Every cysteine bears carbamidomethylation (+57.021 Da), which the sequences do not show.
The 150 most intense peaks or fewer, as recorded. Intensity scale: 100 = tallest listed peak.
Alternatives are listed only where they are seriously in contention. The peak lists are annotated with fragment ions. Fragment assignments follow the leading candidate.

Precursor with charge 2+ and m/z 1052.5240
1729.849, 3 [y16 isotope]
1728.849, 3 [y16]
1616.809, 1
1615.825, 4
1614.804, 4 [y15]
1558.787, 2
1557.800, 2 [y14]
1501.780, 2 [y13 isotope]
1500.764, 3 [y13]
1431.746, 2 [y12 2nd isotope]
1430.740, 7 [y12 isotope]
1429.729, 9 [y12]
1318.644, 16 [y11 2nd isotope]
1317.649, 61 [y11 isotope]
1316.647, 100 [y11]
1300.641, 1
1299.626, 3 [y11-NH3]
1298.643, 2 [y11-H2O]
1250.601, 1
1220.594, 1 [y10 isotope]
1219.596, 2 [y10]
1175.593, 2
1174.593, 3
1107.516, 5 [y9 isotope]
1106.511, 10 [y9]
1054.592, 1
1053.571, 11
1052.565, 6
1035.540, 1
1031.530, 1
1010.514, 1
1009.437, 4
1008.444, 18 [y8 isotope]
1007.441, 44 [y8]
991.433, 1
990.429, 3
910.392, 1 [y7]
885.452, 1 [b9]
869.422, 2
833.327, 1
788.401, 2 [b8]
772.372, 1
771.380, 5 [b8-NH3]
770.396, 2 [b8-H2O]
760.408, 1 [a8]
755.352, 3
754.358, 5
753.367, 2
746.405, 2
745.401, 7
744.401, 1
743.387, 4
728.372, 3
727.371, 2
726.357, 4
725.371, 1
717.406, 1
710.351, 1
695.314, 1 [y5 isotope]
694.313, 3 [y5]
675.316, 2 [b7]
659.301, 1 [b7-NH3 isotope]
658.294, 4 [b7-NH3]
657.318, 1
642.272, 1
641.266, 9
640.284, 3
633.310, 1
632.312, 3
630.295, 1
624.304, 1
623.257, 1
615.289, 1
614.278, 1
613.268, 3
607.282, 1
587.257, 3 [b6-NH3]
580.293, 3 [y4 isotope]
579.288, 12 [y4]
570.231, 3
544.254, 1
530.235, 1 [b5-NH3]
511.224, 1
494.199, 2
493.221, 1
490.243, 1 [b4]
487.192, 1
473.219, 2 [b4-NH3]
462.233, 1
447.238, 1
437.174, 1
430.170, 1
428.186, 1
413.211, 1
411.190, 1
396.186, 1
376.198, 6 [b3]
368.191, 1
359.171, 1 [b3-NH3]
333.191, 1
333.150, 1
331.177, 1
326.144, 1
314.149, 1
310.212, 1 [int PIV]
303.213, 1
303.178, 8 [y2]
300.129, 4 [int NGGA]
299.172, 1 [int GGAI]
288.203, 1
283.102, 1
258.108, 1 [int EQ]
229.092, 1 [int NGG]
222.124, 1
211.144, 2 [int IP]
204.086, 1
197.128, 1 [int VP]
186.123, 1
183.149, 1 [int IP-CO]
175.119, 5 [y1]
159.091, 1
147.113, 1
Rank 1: FGK(+43.01)NGGAIPIVPSEDFEQR - moderate / (+43.01)-FGKNGGAIPIVPSEDFEQR - very weak
The fragments leave the site open.
Protein: glutamate dehydrogenase [NAD(P)(+)] (DPMN_024306, A0A9D4LPJ0)
Species: Dreissena polymorpha

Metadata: The sample analysed here came from Dreissena polymorpha. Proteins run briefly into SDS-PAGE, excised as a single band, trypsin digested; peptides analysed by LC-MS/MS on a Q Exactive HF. Proteolysis was carried out with trypsin.